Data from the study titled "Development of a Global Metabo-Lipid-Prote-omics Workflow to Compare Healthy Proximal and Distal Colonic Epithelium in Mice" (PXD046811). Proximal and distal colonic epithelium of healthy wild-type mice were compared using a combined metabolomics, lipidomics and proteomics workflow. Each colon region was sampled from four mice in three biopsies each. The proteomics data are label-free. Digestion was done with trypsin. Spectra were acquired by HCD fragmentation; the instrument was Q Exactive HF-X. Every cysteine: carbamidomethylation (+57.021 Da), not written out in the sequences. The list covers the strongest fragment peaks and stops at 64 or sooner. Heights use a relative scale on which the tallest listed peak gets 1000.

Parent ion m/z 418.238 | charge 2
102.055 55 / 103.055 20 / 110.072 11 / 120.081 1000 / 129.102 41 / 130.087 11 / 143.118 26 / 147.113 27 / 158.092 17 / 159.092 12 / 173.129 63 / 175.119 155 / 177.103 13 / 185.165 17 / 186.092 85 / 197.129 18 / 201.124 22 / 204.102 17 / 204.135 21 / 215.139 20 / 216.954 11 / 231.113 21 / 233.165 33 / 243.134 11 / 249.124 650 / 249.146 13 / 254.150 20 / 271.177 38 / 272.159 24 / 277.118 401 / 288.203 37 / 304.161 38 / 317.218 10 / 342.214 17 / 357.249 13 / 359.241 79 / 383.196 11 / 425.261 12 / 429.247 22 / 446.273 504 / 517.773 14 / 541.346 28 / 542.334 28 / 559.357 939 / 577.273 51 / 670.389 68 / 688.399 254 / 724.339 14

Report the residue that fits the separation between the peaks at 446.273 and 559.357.
Subtraction gives 113.084, which matches the residue mass of leucine or isoleucine (L/I) (113.084).

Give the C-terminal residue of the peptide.
R = arginine.

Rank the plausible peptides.
FEISAIR - confident

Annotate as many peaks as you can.
102.055 [imm. E], 120.081 [imm. F], 158.092 [y1-NH3], 173.129 [internal IS-CO], 175.119 [y1], 201.124 [internal IS], 215.139 [internal EI-CO], 243.134 [internal EI], 249.124 [a2], 254.150 [internal ISA-H2O], 271.177 [y2-NH3], 272.159 [internal ISA], 277.118 [b2], 288.203 [y2], 342.214 [y3-NH3], 359.241 [y3], 429.247 [y4-NH3], 446.273 [y4], 541.346 [y5-H2O], 542.334 [y5-NH3], 559.357 [y5], 670.389 [y6-H2O], 688.399 [y6]

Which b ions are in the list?
b2.

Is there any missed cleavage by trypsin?
None.